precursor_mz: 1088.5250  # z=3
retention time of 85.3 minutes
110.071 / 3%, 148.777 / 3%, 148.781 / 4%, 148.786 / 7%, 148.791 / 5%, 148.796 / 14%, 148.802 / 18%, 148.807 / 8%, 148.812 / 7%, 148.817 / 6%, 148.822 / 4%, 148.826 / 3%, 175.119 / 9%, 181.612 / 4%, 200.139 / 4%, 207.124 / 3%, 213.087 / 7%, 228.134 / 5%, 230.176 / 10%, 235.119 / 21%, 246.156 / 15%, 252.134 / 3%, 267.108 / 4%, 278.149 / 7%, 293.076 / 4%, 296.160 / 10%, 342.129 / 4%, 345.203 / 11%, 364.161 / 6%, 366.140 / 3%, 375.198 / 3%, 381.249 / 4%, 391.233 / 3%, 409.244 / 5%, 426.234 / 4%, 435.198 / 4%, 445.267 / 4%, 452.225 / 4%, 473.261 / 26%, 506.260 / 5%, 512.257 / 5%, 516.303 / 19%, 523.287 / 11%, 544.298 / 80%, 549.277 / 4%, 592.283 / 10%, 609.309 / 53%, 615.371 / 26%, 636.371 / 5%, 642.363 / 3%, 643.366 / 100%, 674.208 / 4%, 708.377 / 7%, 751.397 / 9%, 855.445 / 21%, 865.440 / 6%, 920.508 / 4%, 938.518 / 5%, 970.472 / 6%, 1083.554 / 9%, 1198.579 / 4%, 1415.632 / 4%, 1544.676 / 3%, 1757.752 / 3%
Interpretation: (tmt)-DQAVPPTINLDNPDEGC(cam)DLDFVPHEAR (confident)
Modified residues: a TMT 6/10/11-plex tag on the N-terminus and carbamidomethylation on C17
Formula: C137[13C]4H216N37[15N]O49S
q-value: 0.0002
Protein: 3-oxoacyl-[acyl-carrier-protein] synthase 2 (fabF, P0AAI7)
Protein's organism: Escherichia coli
Neutral mass: 3262.553 Da
Stretches of unproven order: D1-V4, P5-T7, I8-D14, G16-C17
Fragment annotation: 175.119 -> y(1), 246.156 -> y(2), 375.198 -> y(3), 512.257 -> y(4), 609.309 -> y(5), 708.377 -> y(6), 855.445 -> y(7), 970.472 -> y(8), 1083.554 -> y(9), 1198.579 -> y(10), 1415.632 -> y(12), 1544.676 -> y(13), 643.366 -> b(4), 938.518 -> b(7), 592.283 -> y(5)-NH3, 920.508 -> b(7)-H2O, 200.139 -> int IN-CO, 207.124 -> int PH-CO, 213.087 -> int PD, 228.134 -> int IN, 235.119 -> int PH, 267.108 -> int HE, 278.149 -> int PPT-H2O, 296.160 -> int PPT, 342.129 -> int PDE, 364.161 -> int PHE, 409.244 -> int PPTI, 426.234 -> int PTIN, 435.198 -> int PHEA, 523.287 -> int PPTIN, 636.371 -> int PPTINL, 674.208 -> int PDEGC(cam)D, 110.071 -> imm. H

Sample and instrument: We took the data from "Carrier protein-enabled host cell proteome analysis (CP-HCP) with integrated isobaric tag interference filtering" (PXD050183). This one is from Escherichia coli. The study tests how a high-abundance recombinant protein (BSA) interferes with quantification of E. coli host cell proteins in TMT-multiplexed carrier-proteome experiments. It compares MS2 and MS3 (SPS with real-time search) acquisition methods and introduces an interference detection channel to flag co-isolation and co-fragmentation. Recorded for this sample: strain: DH5-alpha; material: cell lysate digest; medium: LB broth. Digestion of the proteins employed trypsin. MS instrument: Orbitrap Fusion | fragmentation: HCD.